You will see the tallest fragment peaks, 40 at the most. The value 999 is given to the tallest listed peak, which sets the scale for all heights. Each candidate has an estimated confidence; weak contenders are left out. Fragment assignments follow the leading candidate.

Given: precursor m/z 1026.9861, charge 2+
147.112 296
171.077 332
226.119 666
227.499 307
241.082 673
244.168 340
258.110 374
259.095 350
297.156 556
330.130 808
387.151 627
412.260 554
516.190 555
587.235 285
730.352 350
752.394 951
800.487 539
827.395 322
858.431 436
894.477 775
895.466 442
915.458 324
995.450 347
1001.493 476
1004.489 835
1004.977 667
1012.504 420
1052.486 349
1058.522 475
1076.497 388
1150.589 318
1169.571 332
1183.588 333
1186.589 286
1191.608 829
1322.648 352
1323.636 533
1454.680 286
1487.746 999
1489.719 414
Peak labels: 147.11 y1 +K | 1001.49 y9 | 1058.52 y10 +G | 1186.59 y11 +Q | 1323.64 y12 +H | 1454.68 y13 +M | 995.45 b8 | 1169.57 y11-NH3
Best candidate: SPDWLMHQGPPDTAEMIK
Match confidence: 90%
Modifications: none | Mass error: +6.4 ppm | Share of listed intensity explained: 16% | Protein match: Alpha-ketoglutarate dehydrogenase component 4 (KGD4, P82908) | Position in protein: 61-78 | Taxon: Bos taurus | Measured neutral mass: 2051.958 Da | Residues the ladder does not order: S1-L5, P10-I17

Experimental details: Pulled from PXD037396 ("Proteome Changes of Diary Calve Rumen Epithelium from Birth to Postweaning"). Sample origin: Bos taurus. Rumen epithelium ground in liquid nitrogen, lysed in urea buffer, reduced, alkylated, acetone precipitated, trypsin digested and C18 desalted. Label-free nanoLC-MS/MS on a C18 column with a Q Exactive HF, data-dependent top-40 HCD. Sample conditions: strain: Holstein; material: rumen epithelium. The sample was digested using trypsin. Fragmentation by HCD; spectra measured on Q Exactive HF.